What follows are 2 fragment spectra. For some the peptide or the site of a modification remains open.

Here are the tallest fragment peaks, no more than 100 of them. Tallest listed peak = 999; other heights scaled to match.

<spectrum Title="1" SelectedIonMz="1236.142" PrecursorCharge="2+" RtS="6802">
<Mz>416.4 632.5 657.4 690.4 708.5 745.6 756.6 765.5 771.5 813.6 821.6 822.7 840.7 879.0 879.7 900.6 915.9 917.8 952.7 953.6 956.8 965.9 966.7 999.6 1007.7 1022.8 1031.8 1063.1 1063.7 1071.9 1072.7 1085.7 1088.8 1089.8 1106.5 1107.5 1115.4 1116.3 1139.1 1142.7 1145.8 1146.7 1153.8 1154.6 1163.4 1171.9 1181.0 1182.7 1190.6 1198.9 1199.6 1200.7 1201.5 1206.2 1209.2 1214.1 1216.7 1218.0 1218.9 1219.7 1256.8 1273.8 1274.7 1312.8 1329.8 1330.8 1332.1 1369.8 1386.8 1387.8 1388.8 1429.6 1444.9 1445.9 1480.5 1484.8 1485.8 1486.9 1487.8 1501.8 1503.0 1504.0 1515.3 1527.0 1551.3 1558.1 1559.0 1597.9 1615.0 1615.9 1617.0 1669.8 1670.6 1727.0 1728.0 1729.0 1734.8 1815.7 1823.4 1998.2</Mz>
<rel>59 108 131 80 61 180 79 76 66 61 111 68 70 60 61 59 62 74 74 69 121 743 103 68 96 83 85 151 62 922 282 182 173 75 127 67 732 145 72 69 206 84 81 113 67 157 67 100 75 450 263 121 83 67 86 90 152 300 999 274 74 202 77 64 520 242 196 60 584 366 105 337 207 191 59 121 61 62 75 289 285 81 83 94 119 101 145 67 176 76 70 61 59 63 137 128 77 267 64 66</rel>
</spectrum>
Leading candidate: EISPDTTLLDLQNND[Carbamidomethyl]ISELRK
Estimated confidence: 80%
Other contenders: EISPDTTLLD[Carbamidomethyl]LQNNDISELRK, 5%
These differ only in where the modification sits.
Fragment ions, assuming the first: y3 at 416.4, y5 at 632.5, y6 at 745.6, y7 at 917.8, y8 at 1031.8, y9 at 1145.8, y10 at 1273.8, y11 at 1386.8, y12 at 1501.8, y13 at 1615.0, y14 at 1728.0, y16++ at 965.9, y18++ at 1071.9, y19++ at 1115.4, y20++ at 1171.9, b10 at 1085.7, b11 at 1198.9, b15 at 1727.0, y7-NH3 at 900.6, y10-NH3 at 1256.8, y11-NH3 at 1369.8, y12-NH3 at 1484.8, y13-NH3 at 1597.9, y16-H2O++ at 956.8, b9-H2O at 952.7, y9 M+1 at 1146.7, y10 M+1 at 1274.7, y11 M+1 at 1387.8, y12-NH3 M+1 at 1485.8, y12 M+1 at 1503.0, y13 M+1 at 1615.9, y14 M+1 at 1729.0

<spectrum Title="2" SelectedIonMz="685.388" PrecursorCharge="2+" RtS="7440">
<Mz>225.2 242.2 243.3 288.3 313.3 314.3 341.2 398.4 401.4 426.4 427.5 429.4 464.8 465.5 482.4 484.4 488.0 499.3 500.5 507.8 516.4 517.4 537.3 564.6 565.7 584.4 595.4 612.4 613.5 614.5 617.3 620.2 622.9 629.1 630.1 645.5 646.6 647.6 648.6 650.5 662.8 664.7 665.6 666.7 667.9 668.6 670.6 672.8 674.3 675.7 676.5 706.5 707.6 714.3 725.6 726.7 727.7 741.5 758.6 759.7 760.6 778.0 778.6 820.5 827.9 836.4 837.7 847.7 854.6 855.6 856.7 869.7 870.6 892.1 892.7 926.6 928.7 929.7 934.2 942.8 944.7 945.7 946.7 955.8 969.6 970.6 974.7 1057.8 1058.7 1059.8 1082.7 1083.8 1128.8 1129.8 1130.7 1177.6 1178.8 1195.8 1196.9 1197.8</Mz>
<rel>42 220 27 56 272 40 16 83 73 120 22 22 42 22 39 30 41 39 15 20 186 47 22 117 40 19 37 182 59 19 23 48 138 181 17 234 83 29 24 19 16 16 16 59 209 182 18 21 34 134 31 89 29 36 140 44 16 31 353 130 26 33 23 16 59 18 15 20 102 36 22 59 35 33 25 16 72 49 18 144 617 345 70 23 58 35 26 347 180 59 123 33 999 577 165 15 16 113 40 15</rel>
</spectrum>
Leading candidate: IQAIE[Carbamidomethyl]LEDLLR
Estimated confidence: 90%
Fragment ions: y2 at 288.3, y3 at 401.4, y4 at 516.4, y5 at 645.5, y6 at 758.6, y7 at 944.7, y8 at 1057.8, y9 at 1128.8, y10++ at 629.1, b2 at 242.2, b3 at 313.3, b4 at 426.4, b5 at 612.4, b6 at 725.6, b7 at 854.6, b8 at 969.6, b9 at 1082.7, b10 at 1195.8, y6-NH3 at 741.5, b2-NH3 at 225.2, b5-NH3 at 595.4, a4 at 398.4, b4 M+1 at 427.5, y4 M+1 at 517.4, b5 M+1 at 613.5, y5 M+1 at 646.6, b6 M+1 at 726.7, y6 M+1 at 759.7, b7 M+1 at 855.6, y7 M+1 at 945.7, b8 M+1 at 970.6, y8 M+1 at 1058.7, b9 M+1 at 1083.8, y9 M+1 at 1129.8, b10 M+1 at 1196.9

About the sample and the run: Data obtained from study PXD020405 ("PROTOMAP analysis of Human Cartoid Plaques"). Sample source (organism): Homo sapiens. The study compares the proteome of ruptured (ulcerated) regions of human carotid atherosclerotic plaques with stable plaque tissue from the same specimens, using the PROTOMAP approach. Recorded for this sample: material: carotid atherosclerotic plaque tissue; clinical group: carotid atherosclerosis; method: SDS-PAGE in-gel tryptic digest, label-free LC-MS/MS; fraction: gel band 1. Proteins were digested with trypsin. Precursors were fragmented using CID. Expect fragment mass errors of up to 0.5 m/z.